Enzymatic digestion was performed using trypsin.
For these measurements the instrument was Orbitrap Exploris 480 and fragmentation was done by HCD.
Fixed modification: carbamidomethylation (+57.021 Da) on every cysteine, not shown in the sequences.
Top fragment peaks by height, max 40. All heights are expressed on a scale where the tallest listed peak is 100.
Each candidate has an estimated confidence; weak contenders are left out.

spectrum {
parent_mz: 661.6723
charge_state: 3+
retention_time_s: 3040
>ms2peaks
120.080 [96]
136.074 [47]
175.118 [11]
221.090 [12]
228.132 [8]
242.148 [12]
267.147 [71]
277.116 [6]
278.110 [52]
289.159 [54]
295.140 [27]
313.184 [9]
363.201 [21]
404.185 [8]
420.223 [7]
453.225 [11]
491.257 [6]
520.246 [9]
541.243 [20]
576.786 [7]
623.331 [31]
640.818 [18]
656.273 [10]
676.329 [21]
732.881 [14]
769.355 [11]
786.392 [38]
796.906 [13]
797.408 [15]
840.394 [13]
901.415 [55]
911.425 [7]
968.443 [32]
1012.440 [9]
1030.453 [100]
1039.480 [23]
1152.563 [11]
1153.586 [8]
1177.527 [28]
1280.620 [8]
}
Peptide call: YGGLGALAGALAGAAIDHN[Deamidated]NR
Match probability: 0.95
Calculated monoisotopic mass: 1981.9970 Da | Precursor mass error: -1.0 ppm | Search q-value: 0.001 | Observed mass: 1981.995 Da | Residues whose order the peaks leave open: Y1-G2, G5-A6, G9-A10
Annotation: 289.159 y2, 278.110 b3, 136.074 imm Y, 968.443 y9, 1039.480 y10, 676.329 y14++, 541.243 y4, 640.818 y13++, 797.408 y17++ M+1, 732.881 y15++, 840.394 y7, 796.906 y17++, 242.148 internal LGA, 221.090 b2, 1152.563 y11, 769.355 y6, 175.118 y1, 656.273 y5, 520.246 y10++, 313.184 internal GALA, 228.132 internal GGL, 1280.620 y13, 404.185 y3, 911.425 y8, 576.786 y11++